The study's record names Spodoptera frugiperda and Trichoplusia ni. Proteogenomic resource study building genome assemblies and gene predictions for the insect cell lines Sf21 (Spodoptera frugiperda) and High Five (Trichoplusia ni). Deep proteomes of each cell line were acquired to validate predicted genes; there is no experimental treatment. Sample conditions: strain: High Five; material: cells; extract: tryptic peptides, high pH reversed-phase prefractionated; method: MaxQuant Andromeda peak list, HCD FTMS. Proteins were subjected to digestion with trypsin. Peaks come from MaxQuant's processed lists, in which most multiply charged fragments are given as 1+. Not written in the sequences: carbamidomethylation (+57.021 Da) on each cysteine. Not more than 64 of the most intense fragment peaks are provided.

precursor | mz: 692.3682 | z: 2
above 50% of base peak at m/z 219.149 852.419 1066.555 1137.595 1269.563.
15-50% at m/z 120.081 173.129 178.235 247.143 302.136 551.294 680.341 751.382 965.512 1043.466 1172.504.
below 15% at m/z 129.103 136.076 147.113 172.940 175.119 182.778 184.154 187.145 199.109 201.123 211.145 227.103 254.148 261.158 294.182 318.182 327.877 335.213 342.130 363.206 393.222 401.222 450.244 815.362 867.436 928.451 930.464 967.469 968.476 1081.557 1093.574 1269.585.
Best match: FVATLTAEGTFAR
Assignment confidence: almost certain
Modifications: none; Calculated monoisotopic mass: 1382.7194 Da; Explained intensity: 60%; Bonds covered: 9 of 12; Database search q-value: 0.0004; Protein match: Fatty acid synthase (LOC113498344, A0A7E5W0P0); Species: Trichoplusia ni; Observed mass: 1382.722 Da; Residues the ladder does not order: F1-V2, G9-T10, F11-A12
Assigned peaks:
m/z 852.419: y8+
m/z 1137.595: y11+
m/z 219.149: a2+
m/z 1066.555: y10+
m/z 965.512: y9+
m/z 751.382: y7+
m/z 247.143: b2+
m/z 120.081: Imm-F
m/z 551.294: y5+
m/z 680.341: y6+
m/z 302.136: internal-TAE
m/z 393.222: y3+
m/z 318.182: b3+
m/z 401.222: b4-H2O+
m/z 175.119: y1+